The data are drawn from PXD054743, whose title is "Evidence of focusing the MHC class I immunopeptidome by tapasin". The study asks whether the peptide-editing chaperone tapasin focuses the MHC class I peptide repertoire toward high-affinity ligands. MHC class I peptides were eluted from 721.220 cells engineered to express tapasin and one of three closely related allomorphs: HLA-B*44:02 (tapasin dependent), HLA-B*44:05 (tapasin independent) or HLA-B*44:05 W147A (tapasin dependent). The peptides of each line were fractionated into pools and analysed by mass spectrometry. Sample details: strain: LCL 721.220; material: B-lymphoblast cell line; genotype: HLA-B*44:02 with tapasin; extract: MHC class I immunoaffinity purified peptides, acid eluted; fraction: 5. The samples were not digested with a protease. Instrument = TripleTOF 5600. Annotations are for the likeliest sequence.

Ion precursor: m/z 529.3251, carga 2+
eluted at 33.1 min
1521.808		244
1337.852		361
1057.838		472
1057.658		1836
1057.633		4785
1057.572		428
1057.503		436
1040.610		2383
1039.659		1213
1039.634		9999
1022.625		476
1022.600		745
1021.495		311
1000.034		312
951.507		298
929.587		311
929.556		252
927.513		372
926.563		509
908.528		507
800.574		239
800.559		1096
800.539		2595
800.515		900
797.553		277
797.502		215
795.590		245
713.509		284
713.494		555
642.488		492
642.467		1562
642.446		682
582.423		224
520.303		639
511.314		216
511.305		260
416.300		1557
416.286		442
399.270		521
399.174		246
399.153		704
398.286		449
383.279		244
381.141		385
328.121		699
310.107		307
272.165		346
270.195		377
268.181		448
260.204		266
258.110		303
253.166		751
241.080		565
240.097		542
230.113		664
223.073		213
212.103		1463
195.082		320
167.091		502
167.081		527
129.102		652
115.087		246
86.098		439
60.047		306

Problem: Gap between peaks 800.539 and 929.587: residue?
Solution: The residue mass of glutamate (E) is 129.043, which matches the gap of 129.048.

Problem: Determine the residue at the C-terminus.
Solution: Leucine or isoleucine, written L/I.

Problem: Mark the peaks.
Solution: {"416.300": "y3 +RKL", "642.467": "y5 +LI", "713.509": "y6 +A", "800.539": "y7 +S", "929.587": "y8 +E", "258.110": "b2 +QE", "399.270": "y3-NH3", "240.097": "b2-H2O", "241.080": "b2-NH3", "399.153": "b4-NH3", "908.528": "b8-H2O", "230.113": "a2", "383.279": "internal LIR", "86.098": "L/I immonium"}

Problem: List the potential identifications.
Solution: QESALIRKL
Probability: 99%
Lower-ranked matches: -

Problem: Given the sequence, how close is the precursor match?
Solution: The expected m/z is 529.3218, making the error +6.1 ppm.

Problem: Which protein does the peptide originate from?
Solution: Heat shock protein 75 kDa, mitochondrial (TRAP1, Q12931), residues 406 to 414.

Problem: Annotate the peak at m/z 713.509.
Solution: The peak at m/z 713.509 is assigned to y6, which represents the last 6 residues (ALIRKL), charge 1+.